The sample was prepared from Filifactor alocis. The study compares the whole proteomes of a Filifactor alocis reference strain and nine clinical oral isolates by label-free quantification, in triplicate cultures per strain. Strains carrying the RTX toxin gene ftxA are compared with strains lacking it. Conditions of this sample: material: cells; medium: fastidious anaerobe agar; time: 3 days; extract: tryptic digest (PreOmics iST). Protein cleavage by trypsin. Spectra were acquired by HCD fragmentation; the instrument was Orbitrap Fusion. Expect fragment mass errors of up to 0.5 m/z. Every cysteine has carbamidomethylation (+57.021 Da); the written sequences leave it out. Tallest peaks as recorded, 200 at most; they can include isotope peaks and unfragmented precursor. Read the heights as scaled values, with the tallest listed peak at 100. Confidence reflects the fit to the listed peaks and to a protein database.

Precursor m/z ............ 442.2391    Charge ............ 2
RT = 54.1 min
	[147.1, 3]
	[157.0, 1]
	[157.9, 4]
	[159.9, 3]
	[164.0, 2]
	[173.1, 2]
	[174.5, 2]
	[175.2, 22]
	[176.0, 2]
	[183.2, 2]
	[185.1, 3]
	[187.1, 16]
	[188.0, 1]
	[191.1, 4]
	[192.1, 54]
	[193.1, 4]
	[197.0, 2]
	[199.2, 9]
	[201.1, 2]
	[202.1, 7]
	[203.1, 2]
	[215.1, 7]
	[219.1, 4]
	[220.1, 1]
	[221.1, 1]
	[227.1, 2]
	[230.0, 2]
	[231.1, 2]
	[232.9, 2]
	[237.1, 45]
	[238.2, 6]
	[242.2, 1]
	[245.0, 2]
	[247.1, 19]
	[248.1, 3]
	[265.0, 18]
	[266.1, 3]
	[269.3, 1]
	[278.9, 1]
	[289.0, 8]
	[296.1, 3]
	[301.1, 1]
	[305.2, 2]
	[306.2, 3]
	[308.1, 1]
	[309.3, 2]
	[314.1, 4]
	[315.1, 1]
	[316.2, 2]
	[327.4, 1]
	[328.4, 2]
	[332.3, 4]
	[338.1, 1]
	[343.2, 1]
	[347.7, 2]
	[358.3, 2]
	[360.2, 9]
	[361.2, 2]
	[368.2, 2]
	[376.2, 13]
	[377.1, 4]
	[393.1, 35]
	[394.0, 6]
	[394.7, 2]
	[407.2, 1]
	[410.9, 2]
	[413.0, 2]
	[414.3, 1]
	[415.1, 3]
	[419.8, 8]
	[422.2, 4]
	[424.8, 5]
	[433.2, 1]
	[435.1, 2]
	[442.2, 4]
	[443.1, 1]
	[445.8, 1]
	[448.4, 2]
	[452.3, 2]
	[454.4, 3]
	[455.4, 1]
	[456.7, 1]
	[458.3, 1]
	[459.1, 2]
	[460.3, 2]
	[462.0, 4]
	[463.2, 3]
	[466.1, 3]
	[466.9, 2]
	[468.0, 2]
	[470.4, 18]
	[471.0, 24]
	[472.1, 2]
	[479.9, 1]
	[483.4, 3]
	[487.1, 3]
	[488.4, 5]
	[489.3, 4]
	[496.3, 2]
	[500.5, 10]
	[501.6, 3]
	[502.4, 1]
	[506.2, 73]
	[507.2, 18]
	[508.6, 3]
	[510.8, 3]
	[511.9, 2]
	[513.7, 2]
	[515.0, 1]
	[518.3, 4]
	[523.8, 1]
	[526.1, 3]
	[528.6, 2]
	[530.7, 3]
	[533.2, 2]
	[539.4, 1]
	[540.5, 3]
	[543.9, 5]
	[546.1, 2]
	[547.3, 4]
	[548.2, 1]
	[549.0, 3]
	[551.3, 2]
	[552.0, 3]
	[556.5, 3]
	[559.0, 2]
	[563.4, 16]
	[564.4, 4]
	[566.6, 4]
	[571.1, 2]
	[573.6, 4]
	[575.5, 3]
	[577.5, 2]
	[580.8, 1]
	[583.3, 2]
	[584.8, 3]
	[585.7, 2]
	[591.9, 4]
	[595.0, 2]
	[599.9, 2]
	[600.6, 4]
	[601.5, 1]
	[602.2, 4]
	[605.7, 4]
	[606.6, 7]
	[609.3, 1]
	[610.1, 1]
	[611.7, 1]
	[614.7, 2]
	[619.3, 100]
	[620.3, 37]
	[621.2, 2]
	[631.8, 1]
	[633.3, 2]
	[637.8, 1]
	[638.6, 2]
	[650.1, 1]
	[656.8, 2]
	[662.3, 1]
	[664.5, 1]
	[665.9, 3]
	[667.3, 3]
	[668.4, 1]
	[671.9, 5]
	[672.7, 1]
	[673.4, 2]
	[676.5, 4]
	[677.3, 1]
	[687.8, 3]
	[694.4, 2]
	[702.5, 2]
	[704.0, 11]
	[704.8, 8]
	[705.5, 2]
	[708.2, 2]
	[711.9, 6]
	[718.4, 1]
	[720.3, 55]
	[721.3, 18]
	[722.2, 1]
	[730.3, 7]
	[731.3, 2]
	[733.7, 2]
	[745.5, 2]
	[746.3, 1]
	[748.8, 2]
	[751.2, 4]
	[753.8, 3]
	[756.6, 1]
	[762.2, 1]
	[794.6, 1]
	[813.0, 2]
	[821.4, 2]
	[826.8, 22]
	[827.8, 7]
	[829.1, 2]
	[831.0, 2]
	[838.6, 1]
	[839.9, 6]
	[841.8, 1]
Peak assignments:
175.2	y1+
393.1	y3+
506.2	y4+
619.3	y5+
720.3	y6+
265.0	b2+
289.0	y2-NH3+
376.2	y3-NH3+
247.1	b2-H2O+
360.2	b3-H2O+
237.1	a2+
361.2	b3-H2O+ M+1
377.1	y3-NH3+ M+1
394.0	y3+ M+1
507.2	y4+ M+1
620.3	y5+ M+1
721.3	y6+ M+1
Peptide call: YTIISMR (99%)
Mods: none | Monoisotopic mass: 882.4633 Da | Precursor mass error: +0.4 ppm | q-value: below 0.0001 | Source protein: Acetylornithine aminotransferase (argD, D6GTY0) | Measured neutral mass: 882.464 Da | Order not shown by the fragments: S5-M6